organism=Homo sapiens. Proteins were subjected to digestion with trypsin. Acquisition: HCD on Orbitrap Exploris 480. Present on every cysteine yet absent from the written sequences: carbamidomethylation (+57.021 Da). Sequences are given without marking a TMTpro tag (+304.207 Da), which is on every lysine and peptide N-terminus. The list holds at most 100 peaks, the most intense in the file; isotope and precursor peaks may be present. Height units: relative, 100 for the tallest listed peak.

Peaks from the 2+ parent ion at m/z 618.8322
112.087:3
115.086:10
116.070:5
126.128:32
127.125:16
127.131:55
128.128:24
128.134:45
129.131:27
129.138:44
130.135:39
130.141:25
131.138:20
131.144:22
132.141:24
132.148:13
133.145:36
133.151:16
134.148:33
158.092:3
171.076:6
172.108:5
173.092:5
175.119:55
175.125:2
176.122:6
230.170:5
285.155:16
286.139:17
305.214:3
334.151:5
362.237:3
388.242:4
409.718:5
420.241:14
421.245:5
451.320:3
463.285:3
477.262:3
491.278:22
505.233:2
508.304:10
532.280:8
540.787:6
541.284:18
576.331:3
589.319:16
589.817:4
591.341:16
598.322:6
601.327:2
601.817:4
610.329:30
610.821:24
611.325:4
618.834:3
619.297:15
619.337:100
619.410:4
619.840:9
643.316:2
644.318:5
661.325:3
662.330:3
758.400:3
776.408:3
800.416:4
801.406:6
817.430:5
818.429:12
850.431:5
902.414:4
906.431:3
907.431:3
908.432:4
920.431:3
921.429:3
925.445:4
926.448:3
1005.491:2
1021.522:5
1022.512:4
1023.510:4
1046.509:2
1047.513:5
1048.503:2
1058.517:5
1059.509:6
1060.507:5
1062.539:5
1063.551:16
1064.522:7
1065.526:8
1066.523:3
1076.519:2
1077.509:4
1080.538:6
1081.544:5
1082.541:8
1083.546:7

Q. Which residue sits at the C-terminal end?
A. R (arginine).

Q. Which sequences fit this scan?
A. DGVGSEGRR
ID confidence: 98%

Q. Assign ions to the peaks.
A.
m/z 112.087: immonium R-NH3
m/z 126.128: reporter ion
m/z 127.125: reporter ion
m/z 127.131: reporter ion
m/z 128.128: reporter ion
m/z 128.134: reporter ion
m/z 129.131: reporter ion
m/z 129.138: reporter ion
m/z 130.135: reporter ion
m/z 130.141: reporter ion
m/z 131.138: reporter ion
m/z 131.144: reporter ion
m/z 132.141: reporter ion
m/z 132.148: reporter ion
m/z 133.145: reporter ion
m/z 133.151: reporter ion
m/z 134.148: reporter ion
m/z 158.092: y1-NH3
m/z 175.119: y1
m/z 176.122: y1 13C
m/z 305.214: intact tag
m/z 388.242: y3
m/z 420.241: b1
m/z 421.245: b1 13C
m/z 477.262: b2
m/z 576.331: b3
m/z 610.329: parent-NH3++
m/z 618.834: parent++
m/z 643.316: y6-H2O
m/z 644.318: y6-NH3
m/z 661.325: y6
m/z 662.330: y6 13C
m/z 817.430: y8
m/z 1062.539: b8